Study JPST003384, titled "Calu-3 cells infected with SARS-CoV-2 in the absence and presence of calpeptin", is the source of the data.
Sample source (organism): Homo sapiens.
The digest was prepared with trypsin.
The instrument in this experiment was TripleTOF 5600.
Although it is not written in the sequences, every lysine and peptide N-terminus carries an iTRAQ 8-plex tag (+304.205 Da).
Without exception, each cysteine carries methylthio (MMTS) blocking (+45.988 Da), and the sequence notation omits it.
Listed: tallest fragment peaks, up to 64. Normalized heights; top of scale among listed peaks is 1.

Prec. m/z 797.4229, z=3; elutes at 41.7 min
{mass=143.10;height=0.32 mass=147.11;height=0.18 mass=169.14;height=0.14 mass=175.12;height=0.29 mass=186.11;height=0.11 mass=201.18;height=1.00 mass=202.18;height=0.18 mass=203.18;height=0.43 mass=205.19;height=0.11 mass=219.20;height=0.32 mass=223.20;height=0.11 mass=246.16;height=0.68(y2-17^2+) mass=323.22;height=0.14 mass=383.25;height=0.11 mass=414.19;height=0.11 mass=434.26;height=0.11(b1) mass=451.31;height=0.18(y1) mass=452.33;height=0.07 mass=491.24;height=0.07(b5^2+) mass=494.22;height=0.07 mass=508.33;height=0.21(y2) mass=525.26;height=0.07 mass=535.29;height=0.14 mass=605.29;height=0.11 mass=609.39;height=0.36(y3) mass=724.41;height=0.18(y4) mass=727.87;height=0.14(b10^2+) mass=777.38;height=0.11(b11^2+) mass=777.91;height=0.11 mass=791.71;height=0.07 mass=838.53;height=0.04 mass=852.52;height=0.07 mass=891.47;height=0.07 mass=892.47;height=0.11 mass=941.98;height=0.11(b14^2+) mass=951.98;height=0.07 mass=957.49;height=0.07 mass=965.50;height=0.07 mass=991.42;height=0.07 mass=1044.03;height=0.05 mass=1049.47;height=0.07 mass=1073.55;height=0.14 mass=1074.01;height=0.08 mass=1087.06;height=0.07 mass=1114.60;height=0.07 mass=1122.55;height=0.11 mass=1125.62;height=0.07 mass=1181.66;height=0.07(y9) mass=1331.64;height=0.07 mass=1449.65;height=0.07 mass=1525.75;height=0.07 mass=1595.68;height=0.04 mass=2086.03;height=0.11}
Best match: EEFDRLDSSAVLDTGK, confident
Modifications: only the fixed ones; Elemental formula: C89[13C]14H168N26[15N]2O36; Precursor error: -4.9 ppm; Bonds covered: 9 of 15; Taxon: Homo sapiens; Residues the ladder does not order: E2-R5, L6-D7, S8-A10